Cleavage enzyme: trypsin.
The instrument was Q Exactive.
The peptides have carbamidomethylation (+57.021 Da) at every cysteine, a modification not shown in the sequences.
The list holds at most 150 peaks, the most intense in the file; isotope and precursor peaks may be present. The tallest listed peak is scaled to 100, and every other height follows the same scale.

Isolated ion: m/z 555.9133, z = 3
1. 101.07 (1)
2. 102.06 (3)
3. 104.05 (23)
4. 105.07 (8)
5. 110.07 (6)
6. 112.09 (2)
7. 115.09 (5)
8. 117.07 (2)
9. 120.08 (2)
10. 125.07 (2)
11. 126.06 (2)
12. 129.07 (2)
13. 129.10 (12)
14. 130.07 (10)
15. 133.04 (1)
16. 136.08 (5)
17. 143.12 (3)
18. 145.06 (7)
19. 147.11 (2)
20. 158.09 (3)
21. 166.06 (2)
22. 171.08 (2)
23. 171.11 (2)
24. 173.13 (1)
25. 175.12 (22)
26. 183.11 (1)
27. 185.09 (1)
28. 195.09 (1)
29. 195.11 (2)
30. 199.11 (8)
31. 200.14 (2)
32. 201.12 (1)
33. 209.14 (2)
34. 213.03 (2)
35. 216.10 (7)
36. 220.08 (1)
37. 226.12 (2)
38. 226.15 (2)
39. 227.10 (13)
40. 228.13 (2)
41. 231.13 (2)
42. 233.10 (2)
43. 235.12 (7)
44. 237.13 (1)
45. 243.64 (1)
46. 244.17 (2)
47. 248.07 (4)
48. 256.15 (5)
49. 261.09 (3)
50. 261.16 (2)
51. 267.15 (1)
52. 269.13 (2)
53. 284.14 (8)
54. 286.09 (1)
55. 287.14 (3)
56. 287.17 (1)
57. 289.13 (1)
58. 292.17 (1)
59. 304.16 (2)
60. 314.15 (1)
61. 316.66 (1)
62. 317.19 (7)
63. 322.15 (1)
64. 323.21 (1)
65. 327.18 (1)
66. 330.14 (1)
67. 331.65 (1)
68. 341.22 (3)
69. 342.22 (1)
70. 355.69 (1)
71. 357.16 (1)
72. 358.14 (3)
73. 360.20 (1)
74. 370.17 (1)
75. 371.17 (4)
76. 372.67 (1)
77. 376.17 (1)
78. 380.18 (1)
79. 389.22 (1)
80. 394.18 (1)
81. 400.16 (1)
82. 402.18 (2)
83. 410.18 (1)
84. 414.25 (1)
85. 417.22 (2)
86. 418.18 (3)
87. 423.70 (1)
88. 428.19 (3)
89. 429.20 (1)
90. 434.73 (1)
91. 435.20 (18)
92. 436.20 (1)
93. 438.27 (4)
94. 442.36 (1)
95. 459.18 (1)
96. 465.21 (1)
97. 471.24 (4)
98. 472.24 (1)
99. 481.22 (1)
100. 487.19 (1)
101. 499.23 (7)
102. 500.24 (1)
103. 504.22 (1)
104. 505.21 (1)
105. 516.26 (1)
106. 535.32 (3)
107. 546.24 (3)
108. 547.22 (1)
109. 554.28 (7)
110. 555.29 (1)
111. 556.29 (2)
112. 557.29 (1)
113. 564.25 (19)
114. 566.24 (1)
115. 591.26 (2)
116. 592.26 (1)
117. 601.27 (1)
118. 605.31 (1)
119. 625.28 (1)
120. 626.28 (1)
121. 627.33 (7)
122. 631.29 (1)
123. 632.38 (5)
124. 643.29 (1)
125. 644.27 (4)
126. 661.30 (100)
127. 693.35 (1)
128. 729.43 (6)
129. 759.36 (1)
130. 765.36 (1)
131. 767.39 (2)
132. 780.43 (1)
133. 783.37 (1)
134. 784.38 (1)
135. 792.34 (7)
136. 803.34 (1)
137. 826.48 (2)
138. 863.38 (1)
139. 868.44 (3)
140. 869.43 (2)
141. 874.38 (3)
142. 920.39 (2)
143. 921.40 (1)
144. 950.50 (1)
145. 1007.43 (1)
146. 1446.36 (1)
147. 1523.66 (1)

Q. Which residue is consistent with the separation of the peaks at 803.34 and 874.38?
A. Spacing 71.04 -> alanine (A), residue mass 71.04.

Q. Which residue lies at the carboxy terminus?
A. R, that is, arginine.

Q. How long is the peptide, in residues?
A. Its length is 14 residues.

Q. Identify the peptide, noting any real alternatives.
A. SCKPWSGAMPEMER (0.99)

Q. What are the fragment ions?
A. {"661.30": "y5", "104.05": "immonium M", "175.12": "y1", "564.25": "y4", "435.20": "y3", "227.10": "int. PE", "199.11": "int. PE-28", "284.14": "int. PW", "145.06": "int. SG", "216.10": "int. SGA", "499.23": "int. PWSGA", "792.34": "y6", "256.15": "int. PW-28", "248.07": "b2", "371.17": "int. PWS", "644.27": "y5-17", "428.19": "int. PWSG", "358.14": "int. MPE", "874.38": "b8", "261.09": "int. EM", "546.24": "y4-18", "418.18": "y3-17", "158.09": "y1-17", "287.14": "y2-17", "102.06": "immonium E", "920.39": "y8", "304.16": "y2", "233.10": "int. EM-28", "117.07": "int. SG-28", "112.09": "immonium R-17", "226.15": "int. KP", "129.07": "int. GA", "402.18": "b7^2", "1007.43": "y9", "133.04": "immonium C(cam)", "487.19": "int. PEME", "289.13": "int. CK", "803.34": "b7", "547.22": "y4-17", "643.29": "y5-18", "863.38": "y7", "436.20": "y3 13C", "220.08": "a2", "504.22": "y9^2", "376.17": "b3", "322.15": "y5-18^2", "429.20": "int. PWSG 13C"}

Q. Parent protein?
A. 2-hydroxyacyl-CoA dehydratase subunit D (fldB, A0A0B7GS50, Treponema phagedenis), residues 356 to 369.